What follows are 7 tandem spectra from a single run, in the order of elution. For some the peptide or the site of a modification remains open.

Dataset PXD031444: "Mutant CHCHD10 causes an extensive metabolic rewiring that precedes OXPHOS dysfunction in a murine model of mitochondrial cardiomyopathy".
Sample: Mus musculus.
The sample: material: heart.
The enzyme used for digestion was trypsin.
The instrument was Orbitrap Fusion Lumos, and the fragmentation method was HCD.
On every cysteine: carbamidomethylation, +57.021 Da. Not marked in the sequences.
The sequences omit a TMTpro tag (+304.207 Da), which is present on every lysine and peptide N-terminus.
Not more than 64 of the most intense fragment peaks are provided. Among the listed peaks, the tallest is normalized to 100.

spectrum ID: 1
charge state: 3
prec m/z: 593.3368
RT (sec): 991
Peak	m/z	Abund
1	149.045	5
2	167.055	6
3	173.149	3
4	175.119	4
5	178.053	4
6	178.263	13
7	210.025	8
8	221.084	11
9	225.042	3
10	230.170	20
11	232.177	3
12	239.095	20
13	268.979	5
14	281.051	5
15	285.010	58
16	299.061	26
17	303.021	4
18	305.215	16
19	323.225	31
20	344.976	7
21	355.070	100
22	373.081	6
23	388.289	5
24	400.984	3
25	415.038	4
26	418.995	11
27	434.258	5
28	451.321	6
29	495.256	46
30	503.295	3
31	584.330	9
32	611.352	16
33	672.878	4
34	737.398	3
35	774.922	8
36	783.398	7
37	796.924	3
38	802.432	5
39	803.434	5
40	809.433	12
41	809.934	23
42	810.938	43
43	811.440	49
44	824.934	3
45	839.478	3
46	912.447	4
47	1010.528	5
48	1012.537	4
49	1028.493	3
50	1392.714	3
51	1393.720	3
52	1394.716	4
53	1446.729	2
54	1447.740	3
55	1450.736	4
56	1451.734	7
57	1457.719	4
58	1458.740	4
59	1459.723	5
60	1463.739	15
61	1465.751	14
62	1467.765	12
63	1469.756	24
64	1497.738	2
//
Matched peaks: {"305.215": "intact tag", "434.258": "b(1)", "451.321": "y(1)", "584.330": "b(5)^2+", "611.352": "y(2)", "672.878": "y(6)^2+", "783.398": "y(4)", "912.447": "y(5)"}
Best match: EKEGDCK, very likely, 90%
Modified residues: only the fixed ones
Monoisotopic mass: 1776.9862 Da
Observed mass: 1776.989 Da

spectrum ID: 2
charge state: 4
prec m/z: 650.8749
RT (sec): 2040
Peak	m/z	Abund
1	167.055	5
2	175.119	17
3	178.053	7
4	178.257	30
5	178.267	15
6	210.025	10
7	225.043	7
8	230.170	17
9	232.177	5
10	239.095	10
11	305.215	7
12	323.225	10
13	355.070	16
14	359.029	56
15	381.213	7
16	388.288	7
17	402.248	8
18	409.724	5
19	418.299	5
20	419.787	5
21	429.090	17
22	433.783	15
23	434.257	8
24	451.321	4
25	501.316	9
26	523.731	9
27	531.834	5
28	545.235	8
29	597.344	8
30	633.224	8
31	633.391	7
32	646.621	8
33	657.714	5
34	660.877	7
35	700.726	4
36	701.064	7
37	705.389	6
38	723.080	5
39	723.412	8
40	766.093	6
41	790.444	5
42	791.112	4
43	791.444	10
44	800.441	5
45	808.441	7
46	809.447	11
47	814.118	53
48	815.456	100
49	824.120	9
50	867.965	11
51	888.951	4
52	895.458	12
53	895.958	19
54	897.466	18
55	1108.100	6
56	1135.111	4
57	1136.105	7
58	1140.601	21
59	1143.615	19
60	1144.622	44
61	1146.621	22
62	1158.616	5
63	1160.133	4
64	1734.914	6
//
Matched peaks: {"175.119": "y(1)", "305.215": "intact tag", "402.248": "y(4)", "433.783": "b(2)^2+", "434.257": "b(1)", "501.316": "y(5)", "531.834": "y(7)^2+", "646.621": "precursor-17^4+", "657.714": "b(9)^3+", "660.877": "y(9)^2+", "700.726": "b(10)^3+", "701.064": "b(10)^3+ M+1", "705.389": "b(7)^2+", "723.080": "y(14)^3+", "723.412": "y(14)^3+ M+1", "867.965": "y(13)^2+", "1734.914": "y(13)"}
Best match: EKPSTEEEKEVGGLR, near certain, 99%
Modified residues: only the fixed ones
Monoisotopic mass: 2599.4639 Da
Observed mass: 2599.470 Da

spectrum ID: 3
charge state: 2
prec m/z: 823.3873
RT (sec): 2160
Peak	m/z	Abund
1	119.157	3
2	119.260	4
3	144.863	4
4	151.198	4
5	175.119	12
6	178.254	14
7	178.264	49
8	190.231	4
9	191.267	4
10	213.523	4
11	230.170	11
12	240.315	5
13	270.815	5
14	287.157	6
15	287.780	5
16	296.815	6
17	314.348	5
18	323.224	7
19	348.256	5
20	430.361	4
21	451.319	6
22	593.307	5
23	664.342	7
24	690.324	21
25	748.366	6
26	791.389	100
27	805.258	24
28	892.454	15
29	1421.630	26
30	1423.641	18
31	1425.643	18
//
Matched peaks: {"175.119": "y(1)", "593.307": "b(2)", "664.342": "b(3)", "690.324": "y(6)-64", "791.389": "precursor-64^2+", "892.454": "b(5)"}
Best match: CQALDM(+15.99)TEMAR, toss-up, 55%; alternatively CQALDMTEM(+15.99)AR, long shot, 35%
Observed mass: 1644.760 Da

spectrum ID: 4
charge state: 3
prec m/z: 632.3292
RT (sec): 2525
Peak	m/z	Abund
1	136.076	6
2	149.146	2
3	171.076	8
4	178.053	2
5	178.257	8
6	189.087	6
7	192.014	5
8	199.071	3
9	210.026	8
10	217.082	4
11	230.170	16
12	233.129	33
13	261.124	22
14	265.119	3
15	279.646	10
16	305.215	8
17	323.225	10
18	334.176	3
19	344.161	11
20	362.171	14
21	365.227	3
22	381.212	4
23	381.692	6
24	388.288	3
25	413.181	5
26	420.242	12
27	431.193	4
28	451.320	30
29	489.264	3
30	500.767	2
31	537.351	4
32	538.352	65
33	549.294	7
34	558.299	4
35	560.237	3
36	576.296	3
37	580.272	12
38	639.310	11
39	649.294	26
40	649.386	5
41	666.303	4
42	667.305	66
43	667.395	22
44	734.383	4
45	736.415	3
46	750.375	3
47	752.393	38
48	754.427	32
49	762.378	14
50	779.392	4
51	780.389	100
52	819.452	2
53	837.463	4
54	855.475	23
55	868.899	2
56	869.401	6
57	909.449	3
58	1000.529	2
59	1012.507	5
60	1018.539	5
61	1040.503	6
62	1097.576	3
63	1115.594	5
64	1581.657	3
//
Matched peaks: {"136.076": "imm(Y)", "171.076": "int. TS-18", "189.087": "int. TS", "199.071": "int. SE-18", "217.082": "int. SE", "233.129": "int. PY-28", "261.124": "int. PY", "265.119": "int. YT", "305.215": "intact tag", "344.161": "int. PYT-18", "362.171": "int. PYT", "420.242": "b(1)", "451.320": "y(1)", "500.767": "y(6)-18^2+", "538.352": "y(2)", "549.294": "y(7)-18^2+", "558.299": "y(7)^2+", "580.272": "b(2)", "639.310": "a(3)", "649.294": "b(3)-18", "649.386": "y(3)-18", "667.305": "b(3)", "667.395": "y(3)", "736.415": "y(4)-18", "752.393": "a(4)", "754.427": "y(4)", "762.378": "b(4)-18", "780.389": "b(4)", "837.463": "y(5)-18", "855.475": "y(5)", "1000.529": "y(6)-18", "1012.507": "a(6)", "1018.539": "y(6)", "1040.503": "b(6)", "1097.576": "y(7)-18", "1115.594": "y(7)"}
Best match: DCSLPYTSESK, near certain, 99%
Modified residues: only the fixed ones
Monoisotopic mass: 1893.9639 Da
Observed mass: 1893.966 Da

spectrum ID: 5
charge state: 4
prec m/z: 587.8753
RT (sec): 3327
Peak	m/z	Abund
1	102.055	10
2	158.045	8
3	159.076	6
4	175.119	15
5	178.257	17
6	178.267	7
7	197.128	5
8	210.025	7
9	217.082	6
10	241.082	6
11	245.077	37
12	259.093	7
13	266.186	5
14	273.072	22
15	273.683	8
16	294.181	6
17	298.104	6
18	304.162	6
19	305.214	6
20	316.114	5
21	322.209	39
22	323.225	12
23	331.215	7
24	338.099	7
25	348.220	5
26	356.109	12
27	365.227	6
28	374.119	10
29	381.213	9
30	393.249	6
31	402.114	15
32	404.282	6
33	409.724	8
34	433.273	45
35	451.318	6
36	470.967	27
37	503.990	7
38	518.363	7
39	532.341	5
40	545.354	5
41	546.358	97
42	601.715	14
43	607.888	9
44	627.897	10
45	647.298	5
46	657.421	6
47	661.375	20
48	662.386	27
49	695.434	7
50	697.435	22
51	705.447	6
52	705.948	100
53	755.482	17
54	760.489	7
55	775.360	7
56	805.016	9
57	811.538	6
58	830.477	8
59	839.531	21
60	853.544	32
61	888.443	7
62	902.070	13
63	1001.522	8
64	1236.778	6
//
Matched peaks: {"175.119": "y(1)", "197.128": "int. PV", "294.181": "int. PPV", "305.214": "intact tag", "348.220": "y(6)^2+", "393.249": "int. PPVV", "433.273": "b(1)", "470.967": "y(10)^3+", "503.990": "y(11)^3+", "518.363": "a(2)", "546.358": "b(2)", "601.715": "y(14)^3+", "607.888": "y(8)^2+", "657.421": "y(9)^2+", "695.434": "y(6)", "697.435": "y(10)-17^2+", "705.948": "y(10)^2+", "755.482": "y(11)^2+", "805.016": "y(12)^2+", "811.538": "a(5)", "839.531": "b(5)", "853.544": "y(13)^2+", "902.070": "y(14)^2+"}
Best match: QLPPVVPVSKPGPLRR, near certain, 99%
Modified residues: only the fixed ones
Monoisotopic mass: 2347.4713 Da
Observed mass: 2347.472 Da

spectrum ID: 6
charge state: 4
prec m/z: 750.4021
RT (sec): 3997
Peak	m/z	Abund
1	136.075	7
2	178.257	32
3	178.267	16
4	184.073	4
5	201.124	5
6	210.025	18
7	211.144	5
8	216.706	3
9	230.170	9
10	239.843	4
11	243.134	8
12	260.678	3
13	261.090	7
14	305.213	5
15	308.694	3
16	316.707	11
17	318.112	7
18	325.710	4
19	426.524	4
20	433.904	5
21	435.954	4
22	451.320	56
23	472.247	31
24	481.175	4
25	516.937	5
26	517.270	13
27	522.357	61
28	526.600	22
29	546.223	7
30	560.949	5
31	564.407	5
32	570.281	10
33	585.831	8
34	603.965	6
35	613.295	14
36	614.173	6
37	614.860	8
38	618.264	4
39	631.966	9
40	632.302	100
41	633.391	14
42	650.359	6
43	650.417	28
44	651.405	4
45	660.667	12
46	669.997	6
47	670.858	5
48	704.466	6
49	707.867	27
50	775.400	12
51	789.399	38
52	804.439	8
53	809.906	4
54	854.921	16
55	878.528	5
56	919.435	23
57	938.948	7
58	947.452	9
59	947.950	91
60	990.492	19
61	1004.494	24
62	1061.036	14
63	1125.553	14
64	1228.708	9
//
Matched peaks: {"136.075": "imm(Y)", "243.134": "int. EL", "261.090": "int. ME", "305.213": "intact tag", "318.112": "int. MEG", "325.710": "y(3)^2+", "433.904": "b(9)^3+", "451.320": "y(1)", "472.247": "b(10)^3+", "481.175": "int. YMEG", "522.357": "y(2)", "526.600": "b(11)^3+", "570.281": "b(12)^3+", "585.831": "b(8)^2+", "613.295": "b(13)^3+", "632.302": "b(14)^3+", "633.391": "y(3)-17", "650.359": "b(9)^2+", "650.417": "y(3)", "669.997": "b(15)^3+", "707.867": "b(10)^2+", "789.399": "b(11)^2+", "854.921": "b(12)^2+", "878.528": "y(5)", "919.435": "b(13)^2+", "938.948": "b(14)-18^2+", "947.950": "b(14)^2+", "1004.494": "b(15)^2+", "1061.036": "b(16)^2+", "1125.553": "b(17)^2+"}
Best match: RGATELTHEDYMEGILEVQAK, near certain, 99%
Modified residues: only the fixed ones
Monoisotopic mass: 2997.5727 Da
Observed mass: 2997.579 Da

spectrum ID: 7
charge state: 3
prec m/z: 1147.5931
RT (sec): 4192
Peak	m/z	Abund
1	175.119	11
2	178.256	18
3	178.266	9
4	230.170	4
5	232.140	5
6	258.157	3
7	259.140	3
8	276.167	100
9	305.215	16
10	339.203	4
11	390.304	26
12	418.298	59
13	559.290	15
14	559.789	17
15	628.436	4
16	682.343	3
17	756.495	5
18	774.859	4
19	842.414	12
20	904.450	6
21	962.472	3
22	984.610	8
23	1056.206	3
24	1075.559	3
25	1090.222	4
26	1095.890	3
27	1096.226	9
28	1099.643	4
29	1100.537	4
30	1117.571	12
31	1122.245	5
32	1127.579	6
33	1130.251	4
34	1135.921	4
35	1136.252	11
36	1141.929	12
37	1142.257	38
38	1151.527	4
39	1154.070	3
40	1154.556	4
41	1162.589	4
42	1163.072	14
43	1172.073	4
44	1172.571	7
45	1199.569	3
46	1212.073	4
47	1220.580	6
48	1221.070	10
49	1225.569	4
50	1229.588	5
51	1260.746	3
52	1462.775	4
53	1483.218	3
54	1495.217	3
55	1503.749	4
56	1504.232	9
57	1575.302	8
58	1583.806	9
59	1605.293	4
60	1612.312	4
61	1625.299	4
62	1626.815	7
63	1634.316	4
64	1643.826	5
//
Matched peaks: {"175.119": "y(1)", "258.157": "y(2)-18", "259.140": "y(2)-17", "276.167": "y(2)", "305.215": "intact tag", "339.203": "int. PLQ", "390.304": "a(1)", "418.298": "b(1)", "559.290": "y(10)^2+", "559.789": "y(10)^2+ M+1", "628.436": "b(3)", "682.343": "int. PLQLDD", "756.495": "b(4)", "904.450": "y(8)", "984.610": "b(6)", "1099.643": "b(7)", "1100.537": "y(10)-17", "1117.571": "y(10)", "1220.580": "y(22)-17^2+"}
Best match: LPLQLDDAIRPEVEGEEDGRATVNQDTR, very likely, 90%
Modified residues: only the fixed ones
Monoisotopic mass: 3439.7504 Da
Observed mass: 3439.757 Da